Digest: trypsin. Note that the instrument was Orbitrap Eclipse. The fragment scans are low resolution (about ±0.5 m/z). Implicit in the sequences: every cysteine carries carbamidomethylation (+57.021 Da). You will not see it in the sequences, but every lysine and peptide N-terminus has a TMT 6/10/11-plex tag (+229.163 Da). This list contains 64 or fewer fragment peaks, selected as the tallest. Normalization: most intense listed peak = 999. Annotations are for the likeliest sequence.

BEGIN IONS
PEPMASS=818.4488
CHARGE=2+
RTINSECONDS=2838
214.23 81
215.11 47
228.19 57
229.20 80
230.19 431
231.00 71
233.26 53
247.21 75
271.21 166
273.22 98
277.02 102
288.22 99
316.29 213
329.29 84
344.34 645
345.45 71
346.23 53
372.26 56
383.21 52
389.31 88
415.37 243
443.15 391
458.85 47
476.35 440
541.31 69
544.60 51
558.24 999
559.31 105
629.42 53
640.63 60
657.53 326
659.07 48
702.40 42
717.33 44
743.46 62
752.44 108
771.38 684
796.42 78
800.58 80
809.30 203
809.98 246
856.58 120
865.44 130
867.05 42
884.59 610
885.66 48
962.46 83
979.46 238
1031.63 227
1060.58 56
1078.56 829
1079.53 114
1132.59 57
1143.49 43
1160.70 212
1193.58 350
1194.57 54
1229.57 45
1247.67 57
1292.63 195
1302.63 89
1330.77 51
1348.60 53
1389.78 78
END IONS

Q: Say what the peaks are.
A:
m/z 288.22: y2
m/z 389.31: y3
m/z 476.35: y4
m/z 752.44: y6
m/z 865.44: y7
m/z 979.46: y8
m/z 1078.56: y9
m/z 1193.58: y10
m/z 1292.63: y11
m/z 344.34: b1
m/z 443.15: b2
m/z 558.24: b3
m/z 657.53: b4
m/z 771.38: b5
m/z 884.59: b6
m/z 1031.63: b7
m/z 1160.70: b8
m/z 1247.67: b9
m/z 1348.60: b10
m/z 271.21: y2-NH3
m/z 372.26: y3-NH3
m/z 962.46: y8-NH3
m/z 1060.58: y9-H2O
m/z 541.31: b3-NH3
m/z 1143.49: b8-NH3
m/z 1229.57: b9-H2O
m/z 1330.77: b10-H2O
m/z 316.29: a1
m/z 415.37: a2
m/z 629.42: a4
m/z 743.46: a5
m/z 1132.59: a8
m/z 809.30: prec-H2O²⁺
m/z 559.31: b3 13C
m/z 885.66: b6 13C
m/z 1079.53: y9 13C
m/z 1194.57: y10 13C

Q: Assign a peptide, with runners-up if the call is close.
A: NVDVNLFESTIR
P(correct): 99%

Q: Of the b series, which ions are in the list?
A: b1, b2, b3, b4, b5, b6, b7, b8, b9 and b10.

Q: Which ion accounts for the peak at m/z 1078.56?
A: m/z 1078.56: y9, the last 9 residues (VNLFESTIR), charge 1+.